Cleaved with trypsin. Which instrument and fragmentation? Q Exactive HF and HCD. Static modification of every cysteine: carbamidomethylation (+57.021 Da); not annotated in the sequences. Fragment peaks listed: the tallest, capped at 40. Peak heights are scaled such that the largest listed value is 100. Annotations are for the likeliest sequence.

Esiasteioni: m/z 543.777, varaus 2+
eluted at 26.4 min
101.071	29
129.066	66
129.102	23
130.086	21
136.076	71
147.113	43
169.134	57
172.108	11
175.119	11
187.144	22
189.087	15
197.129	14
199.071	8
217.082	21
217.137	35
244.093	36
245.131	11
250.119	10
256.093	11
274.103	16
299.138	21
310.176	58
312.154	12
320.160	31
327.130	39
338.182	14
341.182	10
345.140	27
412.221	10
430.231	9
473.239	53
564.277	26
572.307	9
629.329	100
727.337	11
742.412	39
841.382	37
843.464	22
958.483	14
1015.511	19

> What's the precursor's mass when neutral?
1085.539 Da = 2 × (m/z − 1.00728).

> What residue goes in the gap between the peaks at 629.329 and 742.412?
Observed 113.083, residue mass 113.084, matched to leucine or isoleucine (L/I).

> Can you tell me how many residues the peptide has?
10 residues long.

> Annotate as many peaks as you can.
y1 +K (147.11) | y2 +Y (310.18) | y3 +Y (473.24) | y4 +V (572.31) | y5 +G (629.33) | y6 +I (742.41) | y7 +T (843.46) | y8 +D (958.48) | y9 +G (1015.51) | b2 +AG (129.07) | b3 +D (244.09) | b4 +T (345.14) | y1-18 (129.10) | y1-17 (130.09) | b4-18 (327.13) | a2 (101.07) | int. DT-28 (189.09) | int. DT-18 (199.07) | int. DT (217.08) | int. GDT-18 (256.09) | int. GDT (274.10) | int. GVY (320.16) | Imm-Y (136.08)

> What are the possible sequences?
AGDTIGVYYK [near certain, 99%]

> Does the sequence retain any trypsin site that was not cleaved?
No, none.

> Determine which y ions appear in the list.
y1, y2, y3, y4, y5, y6, y7, y8 and y9.

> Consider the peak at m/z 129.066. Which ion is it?
Peak m/z 129.066 -> b2: the first 2 residues (AG), charge 1+.

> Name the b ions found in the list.
b2, b3 and b4.